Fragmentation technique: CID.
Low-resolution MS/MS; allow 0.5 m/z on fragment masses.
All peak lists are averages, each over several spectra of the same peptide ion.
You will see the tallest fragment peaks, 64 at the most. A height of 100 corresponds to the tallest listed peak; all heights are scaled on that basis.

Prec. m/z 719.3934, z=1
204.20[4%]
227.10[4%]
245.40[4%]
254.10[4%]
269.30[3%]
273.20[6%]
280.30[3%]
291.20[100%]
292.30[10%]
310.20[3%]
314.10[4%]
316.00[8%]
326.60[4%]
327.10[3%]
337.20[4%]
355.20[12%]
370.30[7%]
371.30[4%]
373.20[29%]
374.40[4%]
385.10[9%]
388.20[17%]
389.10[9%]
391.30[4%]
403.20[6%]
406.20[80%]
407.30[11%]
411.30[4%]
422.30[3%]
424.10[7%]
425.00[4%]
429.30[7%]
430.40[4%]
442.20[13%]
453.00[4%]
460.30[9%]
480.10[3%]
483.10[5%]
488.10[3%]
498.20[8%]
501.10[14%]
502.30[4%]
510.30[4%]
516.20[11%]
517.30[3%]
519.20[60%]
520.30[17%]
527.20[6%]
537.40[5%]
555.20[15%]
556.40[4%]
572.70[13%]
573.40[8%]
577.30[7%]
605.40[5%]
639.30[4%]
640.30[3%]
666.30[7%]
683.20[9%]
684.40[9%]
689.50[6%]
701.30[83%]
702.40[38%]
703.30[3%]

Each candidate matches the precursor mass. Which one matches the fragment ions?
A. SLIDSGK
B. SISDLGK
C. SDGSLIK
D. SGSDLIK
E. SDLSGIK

SLIDSGK, option A. A count of matched b and y ions gives 8 for A, 5 for B, 4 for C, 4 for D and 5 for E.

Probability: 0.99
Peak identities: y3 (291.20) | y4-18 (388.20) | y4 (406.20) | y4+i (407.30) | b5 (516.20) | b5+i (517.30) | y5 (519.20) | y5+i (520.30) | b6-18 (555.20) | precursor-18 (701.30)